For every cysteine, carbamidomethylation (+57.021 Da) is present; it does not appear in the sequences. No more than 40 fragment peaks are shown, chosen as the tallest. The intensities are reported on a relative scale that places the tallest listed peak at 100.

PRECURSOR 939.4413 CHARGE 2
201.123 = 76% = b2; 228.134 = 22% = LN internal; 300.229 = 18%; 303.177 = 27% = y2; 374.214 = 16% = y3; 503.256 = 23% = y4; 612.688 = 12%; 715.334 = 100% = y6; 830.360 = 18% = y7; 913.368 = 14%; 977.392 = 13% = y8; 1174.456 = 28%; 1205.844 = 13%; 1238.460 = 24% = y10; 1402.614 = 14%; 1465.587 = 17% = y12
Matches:
#1 SIVLNLNM(ox)M(ox)DPDEAQR (almost certain, 99%)
Theoretical neutral mass: 1876.8659 Da | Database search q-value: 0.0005 | Protein: Cell division protein SepF (sepF, B1XQL0) | Precursor neutral mass: 1876.868 Da | Residues whose order the peaks leave open: S1-I2, V3-L4, N5-L6, N7-M8, P11-D12, Q15-R16

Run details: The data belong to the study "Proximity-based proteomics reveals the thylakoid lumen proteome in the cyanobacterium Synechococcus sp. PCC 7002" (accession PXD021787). The study's record names Synechococcus sp. and Picosynechococcus sp. PCC 7002. Sample conditions: strain: PCC 7002; material: cells; medium: A+ medium, 37 °C, continuous light; treatment: biotin-phenol 2.5 mM 30 min then H2O2 10 mM 1 min (APEX2 labelling); extract: streptavidin enrichment of biotinylated proteins, on-bead trypsin digest. Protease used: trypsin. The instrument was Q Exactive HF-X. The software merged each recognised isotope cluster into one peak at charge 1.